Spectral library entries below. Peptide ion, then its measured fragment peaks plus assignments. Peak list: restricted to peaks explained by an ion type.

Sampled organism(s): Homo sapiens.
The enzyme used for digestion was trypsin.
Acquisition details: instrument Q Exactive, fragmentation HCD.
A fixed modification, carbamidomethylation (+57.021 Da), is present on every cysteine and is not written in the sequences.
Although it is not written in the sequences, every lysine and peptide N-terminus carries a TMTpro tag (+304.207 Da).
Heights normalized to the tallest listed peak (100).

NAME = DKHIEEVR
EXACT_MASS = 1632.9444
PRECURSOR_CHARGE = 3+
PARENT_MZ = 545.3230
m/z,abundance,Annotation
102.055,20,Imm-E
110.072,64,Imm-H
112.087,13,Imm-R-NH3
158.092,21,y1-NH3
175.119,100,y1
257.161,11,y2-NH3
274.187,91,y2
305.214,27,tag ion
403.230,20,y3
420.241,23,b1
426.775,14,b2++
495.305,29,b3++
532.273,10,y4
607.863,15,y7++
616.367,11,b5++
645.356,10,y5
680.889,8,b6++
782.414,16,y6
Chance of being right: 0.99

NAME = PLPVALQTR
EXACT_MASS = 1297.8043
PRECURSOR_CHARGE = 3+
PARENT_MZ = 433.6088
m/z,abundance,Annotation
101.071,7,Imm-Q
112.087,3,Imm-R-NH3
157.133,6,int(AL-CO)
158.092,8,y1-NH3
169.133,25,int(PV-CO)
171.113,2,int(VA)
175.119,15,y1
185.128,4,int(AL)
197.128,9,int(PV)
212.103,2,int(QT-H2O)
230.113,2,int(QT)
242.150,4,int(LQ)
259.140,6,y2-NH3
268.166,7,int(PVA)
276.167,6,y2
305.214,61,tag ion
313.187,3,int(ALQ)
374.272,5,a1
381.250,1,int(LPVA)
386.215,2,y3-H2O
387.198,6,y3-NH3
402.267,2,b1
404.225,12,y3
487.356,37,a2
500.282,1,y4-NH3
515.351,100,b2
517.309,18,y4
571.319,2,y5-NH3
588.346,62,y5
683.477,2,a4
687.414,26,y6
711.472,3,b4
784.467,20,y7
Chance of being right: 0.99

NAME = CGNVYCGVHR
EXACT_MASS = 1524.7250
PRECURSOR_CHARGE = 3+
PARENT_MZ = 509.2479
m/z,abundance,Annotation
110.071,57,Imm-H
112.087,6,Imm-R-NH3
136.076,100,Imm-Y
158.092,10,y1-NH3
172.071,11,int(GN)
175.119,50,y1
218.059,5,int(CG)
295.151,16,y2-NH3
305.214,13,tag ion
306.138,4,y5-NH3++
312.177,13,y2
317.127,4,int(CGV)
381.122,4,int(YCG)
411.245,6,y3
437.250,8,a1
451.241,6,y4-NH3
454.185,5,int(CGVH)
465.245,45,b1
468.267,39,y4
522.265,26,b2
608.313,22,a3
611.272,9,y5-NH3
628.297,61,y5
636.308,100,b3
707.382,16,a4
735.377,21,b4
791.360,41,y6
890.429,4,y7
Chance of being right: 0.99

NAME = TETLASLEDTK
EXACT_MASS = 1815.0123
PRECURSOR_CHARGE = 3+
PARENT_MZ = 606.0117
m/z,abundance,Annotation
102.055,13,Imm-E
159.076,4,int(AS)
173.128,31,int(SL-CO)
183.113,3,int(SL-H2O)
201.123,9,int(SL)
215.139,8,int(TL)
243.134,5,int(LE)
254.150,9,int(LAS-H2O)
272.160,3,int(LAS)
305.214,19,tag ion
406.261,11,b1
451.320,63,y1
535.305,27,b2
552.368,37,y2
608.358,9,a3
618.341,40,b3-H2O
636.352,100,b3
649.385,7,y3-H2O
667.394,37,y3
721.439,14,a4
731.426,8,b4-H2O
749.436,47,b4
778.421,9,y4-H2O
796.437,21,y4
820.473,24,b5
889.494,41,b6-H2O
907.507,15,b6
Chance of being right: 0.99